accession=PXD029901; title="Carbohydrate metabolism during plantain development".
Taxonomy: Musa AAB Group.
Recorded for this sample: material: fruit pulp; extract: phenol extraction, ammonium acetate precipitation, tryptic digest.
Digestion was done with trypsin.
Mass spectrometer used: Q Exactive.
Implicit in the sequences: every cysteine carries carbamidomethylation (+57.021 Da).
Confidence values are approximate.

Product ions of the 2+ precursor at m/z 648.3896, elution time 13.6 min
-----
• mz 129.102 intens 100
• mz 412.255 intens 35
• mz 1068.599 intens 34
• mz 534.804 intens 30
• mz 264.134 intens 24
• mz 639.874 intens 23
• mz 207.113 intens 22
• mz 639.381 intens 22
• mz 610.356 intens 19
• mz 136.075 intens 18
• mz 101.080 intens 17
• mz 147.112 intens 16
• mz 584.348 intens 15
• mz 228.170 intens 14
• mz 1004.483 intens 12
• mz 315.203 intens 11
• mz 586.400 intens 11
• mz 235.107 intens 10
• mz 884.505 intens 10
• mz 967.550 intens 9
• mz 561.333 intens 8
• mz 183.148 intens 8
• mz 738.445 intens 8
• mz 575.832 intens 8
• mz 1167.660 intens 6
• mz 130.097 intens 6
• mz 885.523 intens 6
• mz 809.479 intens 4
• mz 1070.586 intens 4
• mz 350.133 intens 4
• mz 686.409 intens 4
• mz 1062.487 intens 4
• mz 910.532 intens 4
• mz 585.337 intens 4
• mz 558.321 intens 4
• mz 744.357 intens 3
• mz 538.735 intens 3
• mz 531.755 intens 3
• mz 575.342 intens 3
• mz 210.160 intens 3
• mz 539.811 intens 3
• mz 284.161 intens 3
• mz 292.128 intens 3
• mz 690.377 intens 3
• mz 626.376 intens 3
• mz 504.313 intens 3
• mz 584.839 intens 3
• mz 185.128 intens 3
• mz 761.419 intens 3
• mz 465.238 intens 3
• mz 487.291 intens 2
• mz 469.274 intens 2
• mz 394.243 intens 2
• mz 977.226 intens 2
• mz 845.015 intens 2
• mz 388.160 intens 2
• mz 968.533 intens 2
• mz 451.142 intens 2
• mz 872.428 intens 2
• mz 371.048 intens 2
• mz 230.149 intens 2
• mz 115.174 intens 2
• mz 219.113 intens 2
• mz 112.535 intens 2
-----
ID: KVTGTAKPTPPAK (99%)
PTMs: none | Formula: C58H102N16O17 | Precursor error: +2.9 ppm | Matched intensity: 64% | Bonds covered: 11 of 12 | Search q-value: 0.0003 | Neutral mass: 1294.765 Da | Order not shown by the fragments: P8-T9
Interpreted peaks:
-----
• mz 129.102 intens 100 <y1-H2O>
• mz 412.255 intens 35 <y4>
• mz 1068.599 intens 34 <y11>
• mz 534.804 intens 30 <y11 2+>
• mz 264.134 intens 24 <none>
• mz 639.874 intens 23 <parent-NH3 2+>
• mz 207.113 intens 22 <none>
• mz 639.381 intens 22 <parent-H2O 2+>
• mz 610.356 intens 19 <y6>
• mz 136.075 intens 18 <none>
• mz 101.080 intens 17 <none>
• mz 147.112 intens 16 <y1>
• mz 584.348 intens 15 <y12 2+>
• mz 228.170 intens 14 <b2>
• mz 1004.483 intens 12 <none>
• mz 315.203 intens 11 <y3>
• mz 586.400 intens 11 <none>
• mz 235.107 intens 10 <none>
• mz 884.505 intens 10 <b9>
• mz 967.550 intens 9 <y10>
• mz 561.333 intens 8 <none>
• mz 183.148 intens 8 <none>
• mz 738.445 intens 8 <y7>
• mz 575.832 intens 8 <y12-NH3 2+>
• mz 1167.660 intens 6 <y12>
• mz 130.097 intens 6 <none>
• mz 885.523 intens 6 <none>
• mz 809.479 intens 4 <y8>
• mz 1070.586 intens 4 <none>
• mz 350.133 intens 4 <none>
• mz 686.409 intens 4 <b7>
• mz 1062.487 intens 4 <none>
• mz 910.532 intens 4 <y9>
• mz 585.337 intens 4 <none>
• mz 558.321 intens 4 <b6>
• mz 744.357 intens 3 <none>
• mz 538.735 intens 3 <none>
• mz 531.755 intens 3 <none>
• mz 575.342 intens 3 <b12 2+>
• mz 210.160 intens 3 <b2-H2O>
• mz 539.811 intens 3 <b11 2+>
• mz 284.161 intens 3 <none>
• mz 292.128 intens 3 <none>
• mz 690.377 intens 3 <none>
• mz 626.376 intens 3 <none>
• mz 504.313 intens 3 <none>
• mz 584.839 intens 3 <none>
• mz 185.128 intens 3 <none>
• mz 761.419 intens 3 <none>
• mz 465.238 intens 3 <none>
• mz 487.291 intens 2 <b5>
• mz 469.274 intens 2 <b5-H2O>
• mz 394.243 intens 2 <y4-H2O>
• mz 977.226 intens 2 <none>
• mz 845.015 intens 2 <none>
• mz 388.160 intens 2 <none>
• mz 968.533 intens 2 <none>
• mz 451.142 intens 2 <none>
• mz 872.428 intens 2 <none>
• mz 371.048 intens 2 <none>
• mz 230.149 intens 2 <none>
• mz 115.174 intens 2 <none>
• mz 219.113 intens 2 <none>
• mz 112.535 intens 2 <none>
-----